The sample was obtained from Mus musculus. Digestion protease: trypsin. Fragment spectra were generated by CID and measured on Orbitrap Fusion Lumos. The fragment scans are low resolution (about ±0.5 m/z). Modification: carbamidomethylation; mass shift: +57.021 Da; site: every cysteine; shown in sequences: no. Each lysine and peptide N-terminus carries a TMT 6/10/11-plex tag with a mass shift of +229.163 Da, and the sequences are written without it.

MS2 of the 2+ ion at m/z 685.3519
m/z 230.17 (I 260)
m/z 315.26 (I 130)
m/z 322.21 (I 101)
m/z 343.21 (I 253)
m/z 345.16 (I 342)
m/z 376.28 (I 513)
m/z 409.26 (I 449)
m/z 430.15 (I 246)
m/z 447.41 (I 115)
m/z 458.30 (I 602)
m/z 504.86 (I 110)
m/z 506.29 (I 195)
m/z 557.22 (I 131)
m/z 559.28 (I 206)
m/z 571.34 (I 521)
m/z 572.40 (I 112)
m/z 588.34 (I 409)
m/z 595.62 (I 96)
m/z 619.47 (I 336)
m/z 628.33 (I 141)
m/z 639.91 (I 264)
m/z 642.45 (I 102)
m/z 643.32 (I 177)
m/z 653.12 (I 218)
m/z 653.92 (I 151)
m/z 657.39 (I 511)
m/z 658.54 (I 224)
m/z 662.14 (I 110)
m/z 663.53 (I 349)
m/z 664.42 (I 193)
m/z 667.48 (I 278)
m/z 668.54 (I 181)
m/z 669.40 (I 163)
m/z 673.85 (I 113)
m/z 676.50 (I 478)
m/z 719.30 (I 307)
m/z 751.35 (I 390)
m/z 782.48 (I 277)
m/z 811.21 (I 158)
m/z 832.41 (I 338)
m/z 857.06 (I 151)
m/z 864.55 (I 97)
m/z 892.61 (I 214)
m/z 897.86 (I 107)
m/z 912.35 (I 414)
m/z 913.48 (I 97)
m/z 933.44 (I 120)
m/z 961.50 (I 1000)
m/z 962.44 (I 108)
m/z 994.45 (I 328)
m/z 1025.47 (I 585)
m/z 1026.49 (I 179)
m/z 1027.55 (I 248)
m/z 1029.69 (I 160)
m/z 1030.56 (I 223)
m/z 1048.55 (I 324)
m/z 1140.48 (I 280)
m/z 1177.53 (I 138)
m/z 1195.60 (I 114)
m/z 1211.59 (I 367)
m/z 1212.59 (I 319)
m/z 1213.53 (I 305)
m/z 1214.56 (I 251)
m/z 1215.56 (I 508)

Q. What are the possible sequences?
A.
1. DITCLESFR (confidence 99%)

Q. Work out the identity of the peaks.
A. b6 at 961.50; b2 at 458.30; y8 at 1025.47; parent-H2O++ at 676.50; y3 at 409.26; y7 at 912.35; b1 at 345.16; b5 at 832.41; b7 at 1048.55; b4 at 719.30; b7-H2O at 1030.56; b3 at 559.28; y8 isotope at 1026.49; y6 at 811.21; b8-H2O at 1177.53; a6 at 933.44; b8 at 1195.60; b6 isotope at 962.44; y2 at 322.21; y7 isotope at 913.48

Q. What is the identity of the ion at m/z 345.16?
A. The annotation at m/z 345.16 is b1, which stands for the first residue (D), charge 1+.